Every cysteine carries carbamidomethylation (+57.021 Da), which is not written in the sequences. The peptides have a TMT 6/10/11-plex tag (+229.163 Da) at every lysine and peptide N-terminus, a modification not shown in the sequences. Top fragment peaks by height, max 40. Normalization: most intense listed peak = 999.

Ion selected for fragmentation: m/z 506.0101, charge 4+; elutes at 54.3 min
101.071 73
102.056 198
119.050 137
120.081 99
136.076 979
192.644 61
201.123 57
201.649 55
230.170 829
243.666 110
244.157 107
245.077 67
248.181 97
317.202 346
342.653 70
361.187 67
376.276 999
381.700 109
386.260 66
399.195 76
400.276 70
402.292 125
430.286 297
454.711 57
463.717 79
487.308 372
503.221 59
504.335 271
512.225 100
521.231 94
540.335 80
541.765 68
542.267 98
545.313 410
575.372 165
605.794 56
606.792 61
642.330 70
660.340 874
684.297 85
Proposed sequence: SIDDLEDELYAQK and an aluminium ion in place of three protons (+23.958 Da), position not fixed by the fragments, highly likely
Protein match: Tropomyosin alpha-1 chain (Tpm1, P58771); Precursor neutral mass: 2020.011 Da
Labelled peaks:
* 101.071 = Q immonium
* 102.056 = E immonium
* 136.076 = Y immonium
* 230.170 = intact tag
* 244.157 = y2-NH3++
* 245.077 = internal ED
* 317.202 = b1
* 376.276 = y1
* 402.292 = a2
* 430.286 = b2
* 487.308 = y2-NH3
* 504.335 = y2
* 545.313 = b3
* 575.372 = y3
* 684.297 = b4

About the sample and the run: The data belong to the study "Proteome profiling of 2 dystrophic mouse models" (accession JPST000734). The sample comes from Mus musculus. Digestion of the proteins employed trypsin. The instrument was Q Exactive, and the fragmentation method was HCD.